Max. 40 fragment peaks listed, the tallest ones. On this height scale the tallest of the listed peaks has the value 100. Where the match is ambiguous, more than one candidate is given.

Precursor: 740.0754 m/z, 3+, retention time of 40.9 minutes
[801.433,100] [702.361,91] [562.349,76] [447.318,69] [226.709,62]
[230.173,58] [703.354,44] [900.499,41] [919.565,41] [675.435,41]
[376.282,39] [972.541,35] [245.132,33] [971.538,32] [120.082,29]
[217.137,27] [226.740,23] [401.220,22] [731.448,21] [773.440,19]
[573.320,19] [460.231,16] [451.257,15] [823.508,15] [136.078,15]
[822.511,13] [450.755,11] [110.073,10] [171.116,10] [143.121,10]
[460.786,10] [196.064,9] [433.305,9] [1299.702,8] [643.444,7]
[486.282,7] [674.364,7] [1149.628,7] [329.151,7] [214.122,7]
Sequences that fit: {"(tmt)-DDIEVVAVNDPFIDAK(tmt)": 0.99}
Modified residues: a TMT 6/10/11-plex tag on the N-terminus and a TMT 6/10/11-plex tag on K16
Theoretical neutral mass: 2217.1935 Da
Precursor error: +4.9 ppm
Intensity explained: 77%
Backbone bonds with an ion: 12 of 15
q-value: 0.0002
Peak labels: 376.282 y1 +K(tmt), 447.318 y2 +A, 562.349 y3 +D, 675.435 y4 +I, 822.511 y5 +F, 919.565 y6 +P, 460.231 b2 +(tmt)-DD, 573.320 b3 +I, 702.361 b4 +E, 801.433 b5 +V, 900.499 b6 +V, 971.538 b7 +A, 674.364 a4, 773.440 a5, 143.121 int. VA-CO, 171.116 int. VA, 214.122 int. VN, 217.137 int. PF-CO, 245.132 int. PF, 329.151 int. VND, 120.082 imm(F), 230.173 whole tag, 703.354 b4 iso1, 972.541 b7 iso1

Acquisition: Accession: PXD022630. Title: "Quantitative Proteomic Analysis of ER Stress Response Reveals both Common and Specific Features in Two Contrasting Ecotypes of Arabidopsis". This sample is of Arabidopsis thaliana origin. Conditions of this sample: material: whole seedlings. The peptides come from proteins digested with trypsin. Instrument and fragmentation method: Q Exactive, HCD.